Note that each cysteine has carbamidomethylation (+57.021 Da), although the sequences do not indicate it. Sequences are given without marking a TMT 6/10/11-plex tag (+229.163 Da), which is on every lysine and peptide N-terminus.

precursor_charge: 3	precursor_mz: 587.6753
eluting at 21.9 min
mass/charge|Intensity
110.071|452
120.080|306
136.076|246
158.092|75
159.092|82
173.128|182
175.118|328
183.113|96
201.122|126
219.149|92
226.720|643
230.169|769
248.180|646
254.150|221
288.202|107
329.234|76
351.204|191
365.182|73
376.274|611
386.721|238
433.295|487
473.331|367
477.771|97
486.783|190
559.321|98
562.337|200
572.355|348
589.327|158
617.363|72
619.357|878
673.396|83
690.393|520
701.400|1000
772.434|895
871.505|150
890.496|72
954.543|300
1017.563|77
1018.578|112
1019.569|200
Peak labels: y1 +K (376.27), y2 +G (433.30), y3 +E (562.34), y4 +G (619.36), y5 +A (690.39), b4 (572.36), b5 +E (701.40), b6 +A (772.43), b7 +V (871.51), y6-NH3++ (386.72), y8-NH3++ (486.78), b8-H2O (954.54), a5 (673.40), int TV-CO (173.13), int TV-H2O (183.11), int TV (201.12), intact tag (230.17)
Proposed peptide: AATVEAVTVAGEGK
Probability correct: 99%
Modifications: only the fixed ones; Molecular formula: C71[13C]8H135N17[15N]2O25; Calculated monoisotopic mass: 1760.0086 Da; Cleavages seen: 9 of 13; From protein: DM2 domain-containing protein (At1g31760, A0A178W7A8); Protein positions: 18-31; Protein's organism: Arabidopsis thaliana; Neutral mass: 1760.004 Da; Stretches of unproven order: A1-V4, T8-V9

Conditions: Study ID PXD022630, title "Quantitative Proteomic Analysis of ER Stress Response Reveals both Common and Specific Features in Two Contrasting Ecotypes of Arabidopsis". Source species: Arabidopsis thaliana. Conditions of this sample: material: whole seedlings. Enzymatic digestion was performed using trypsin. Instrument and fragmentation method: Q Exactive, HCD.